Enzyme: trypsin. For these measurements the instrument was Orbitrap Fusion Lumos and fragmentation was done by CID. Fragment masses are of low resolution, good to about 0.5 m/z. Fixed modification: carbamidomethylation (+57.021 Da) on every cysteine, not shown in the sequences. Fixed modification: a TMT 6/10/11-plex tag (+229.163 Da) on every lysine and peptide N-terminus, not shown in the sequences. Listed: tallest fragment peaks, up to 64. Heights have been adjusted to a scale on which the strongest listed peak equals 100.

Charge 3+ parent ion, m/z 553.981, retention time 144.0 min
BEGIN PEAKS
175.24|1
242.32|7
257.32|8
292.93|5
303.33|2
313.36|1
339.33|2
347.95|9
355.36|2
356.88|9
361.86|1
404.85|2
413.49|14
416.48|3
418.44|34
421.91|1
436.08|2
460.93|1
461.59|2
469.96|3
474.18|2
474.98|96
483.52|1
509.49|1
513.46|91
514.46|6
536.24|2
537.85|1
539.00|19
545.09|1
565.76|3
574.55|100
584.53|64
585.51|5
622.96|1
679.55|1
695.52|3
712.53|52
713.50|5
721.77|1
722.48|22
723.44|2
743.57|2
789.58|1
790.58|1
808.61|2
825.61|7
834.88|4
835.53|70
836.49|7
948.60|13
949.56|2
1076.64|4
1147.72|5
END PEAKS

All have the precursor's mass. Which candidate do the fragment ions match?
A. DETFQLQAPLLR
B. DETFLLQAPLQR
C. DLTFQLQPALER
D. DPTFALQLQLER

Option B. Matches among the b and y ions: 4 for A, 18 for B, 7 for C and 2 for D.

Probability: 99%
Assigned peaks: 175.24: y_1, 257.32: y_4++, 292.93: y_5++, 303.33: y_2, 347.95: y_6-H2O++, 356.88: y_6++, 413.49: y_7++, 416.48: y_3, 418.44: b_5++, 469.96: y_8++, 474.98: b_6++, 513.46: y_4, 514.46: y_4 13C, 539.00: b_7++, 574.55: b_8++, 584.53: y_5, 585.51: y_5 13C, 695.52: y_6-NH3, 712.53: y_6, 713.50: y_6 13C, 722.48: b_4, 723.44: b_4 13C, 743.57: b_11++, 825.61: y_7, 835.53: b_5, 836.49: b_5 13C, 948.60: b_6, 949.56: b_6 13C, 1076.64: b_7, 1147.72: b_8